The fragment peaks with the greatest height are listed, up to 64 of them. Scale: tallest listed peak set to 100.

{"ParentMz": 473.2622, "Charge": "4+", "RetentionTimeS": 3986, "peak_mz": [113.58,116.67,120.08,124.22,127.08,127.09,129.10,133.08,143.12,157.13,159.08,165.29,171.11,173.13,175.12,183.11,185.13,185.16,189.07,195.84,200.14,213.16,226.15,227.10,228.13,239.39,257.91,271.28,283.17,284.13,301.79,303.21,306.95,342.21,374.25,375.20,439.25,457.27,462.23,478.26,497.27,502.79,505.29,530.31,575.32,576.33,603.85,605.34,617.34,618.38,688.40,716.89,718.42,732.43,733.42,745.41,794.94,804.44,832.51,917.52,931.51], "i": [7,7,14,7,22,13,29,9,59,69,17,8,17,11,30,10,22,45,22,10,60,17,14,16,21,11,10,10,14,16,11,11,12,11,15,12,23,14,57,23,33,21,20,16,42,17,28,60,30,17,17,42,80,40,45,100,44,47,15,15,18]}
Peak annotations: 175.12 (y1 +R), 375.20 (y3 +AE), 462.23 (y4 +S), 575.32 (y5 +L), 688.40 (y6 +L), 530.31 (y9^2 +KDK), 603.85 (y10^2 +F), 716.89 (y12^2 +PE), 478.26 (y12^3), 745.41 (y13^2 +G), 497.27 (y13^3), 794.94 (y14^2 +V), 189.07 (b2 +MG), 284.13 (int GPE), 120.08 (F immonium)
Likeliest peptide: MGIVGPEFKDKLLSAER
Probability correct: 0.99
Modifications: none
Molecular formula: C84H140N22O25S
Monoisotopic mass: 1889.0081 Da
Precursor mass error: +6.1 ppm
Bonds covered: 11 of 16
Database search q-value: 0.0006
Source protein: Plectin (PLEC, Q15149)
Location: 4130-4146
Protein's organism: Homo sapiens
Neutral mass: 1889.020 Da

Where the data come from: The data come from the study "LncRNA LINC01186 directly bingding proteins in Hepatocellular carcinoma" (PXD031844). The sample comes from Homo sapiens. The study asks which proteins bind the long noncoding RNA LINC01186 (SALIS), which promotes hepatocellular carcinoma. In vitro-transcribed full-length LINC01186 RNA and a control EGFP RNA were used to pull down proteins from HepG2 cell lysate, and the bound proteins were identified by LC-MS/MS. Sample conditions: strain: HepG2; material: cell lysate; extract: RNA pulldown, in-gel tryptic digest. Digestion was done with trypsin. These are HCD spectra acquired on Orbitrap Fusion.